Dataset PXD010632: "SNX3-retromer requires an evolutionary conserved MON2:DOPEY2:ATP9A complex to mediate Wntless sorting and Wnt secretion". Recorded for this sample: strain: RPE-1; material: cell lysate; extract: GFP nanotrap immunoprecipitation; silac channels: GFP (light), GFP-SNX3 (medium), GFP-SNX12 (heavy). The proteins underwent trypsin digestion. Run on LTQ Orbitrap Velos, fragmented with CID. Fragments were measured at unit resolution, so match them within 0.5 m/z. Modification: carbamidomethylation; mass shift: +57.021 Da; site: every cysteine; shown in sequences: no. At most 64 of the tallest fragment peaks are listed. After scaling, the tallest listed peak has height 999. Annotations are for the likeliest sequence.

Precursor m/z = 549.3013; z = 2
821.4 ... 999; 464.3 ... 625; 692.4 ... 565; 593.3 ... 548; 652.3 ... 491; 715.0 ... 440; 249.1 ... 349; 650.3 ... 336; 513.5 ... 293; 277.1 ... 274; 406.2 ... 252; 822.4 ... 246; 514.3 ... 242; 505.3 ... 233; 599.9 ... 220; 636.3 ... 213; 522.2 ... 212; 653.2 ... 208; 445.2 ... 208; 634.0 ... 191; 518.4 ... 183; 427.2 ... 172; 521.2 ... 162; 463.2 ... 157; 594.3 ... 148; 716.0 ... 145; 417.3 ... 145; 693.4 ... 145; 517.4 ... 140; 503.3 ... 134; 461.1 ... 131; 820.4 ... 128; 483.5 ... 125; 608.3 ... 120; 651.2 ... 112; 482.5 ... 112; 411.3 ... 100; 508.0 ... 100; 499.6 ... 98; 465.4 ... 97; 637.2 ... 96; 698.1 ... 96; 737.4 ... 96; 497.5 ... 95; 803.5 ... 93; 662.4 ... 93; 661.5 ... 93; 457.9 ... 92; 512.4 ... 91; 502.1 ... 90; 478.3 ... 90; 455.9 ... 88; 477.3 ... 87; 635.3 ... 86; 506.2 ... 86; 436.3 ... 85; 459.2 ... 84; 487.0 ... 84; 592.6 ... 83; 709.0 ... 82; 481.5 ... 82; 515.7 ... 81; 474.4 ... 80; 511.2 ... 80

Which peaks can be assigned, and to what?
y(4) 464.3, y(5) +E 593.3, y(6) +V 692.4, y(7) +E 821.4, b(2) +YL 277.1, b(3) +E 406.2, b(4) +V 505.3, y(7)-H2O 803.5, a(2) 249.1, y(4) 13C 465.4, b(4) 13C 506.2, y(5) 13C 594.3, y(6) 13C 693.4, y(7) 13C 822.4

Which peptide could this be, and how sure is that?
YLEVEPVSR[Label:13C(6)]
ID confidence: confident, 98%
Alternative assignments: -